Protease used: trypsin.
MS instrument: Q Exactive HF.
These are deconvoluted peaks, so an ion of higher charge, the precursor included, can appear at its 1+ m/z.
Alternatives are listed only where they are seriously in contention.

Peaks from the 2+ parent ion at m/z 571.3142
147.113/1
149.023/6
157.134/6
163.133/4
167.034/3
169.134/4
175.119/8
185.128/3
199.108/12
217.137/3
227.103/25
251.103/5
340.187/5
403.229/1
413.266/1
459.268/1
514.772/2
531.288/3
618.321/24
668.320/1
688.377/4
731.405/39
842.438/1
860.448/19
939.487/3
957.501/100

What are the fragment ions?
a2 = 157.134; y1 = 175.119; b2 = 185.128; internal PE-CO = 199.108; internal PE = 227.103; internal PEL = 340.187; y3 = 403.229; y9++ = 514.772; y4 = 531.288; y5 = 618.321; y6 = 731.405; y7-H2O = 842.438; y7 = 860.448; y8-H2O = 939.487; y8 = 957.501

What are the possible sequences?
LAPELSQLDR
Chance of being right: 99%

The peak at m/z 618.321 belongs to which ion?
The identity of the m/z 618.321 peak is y5: the last 5 residues (SQLDR), charge 1+.

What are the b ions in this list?
b2.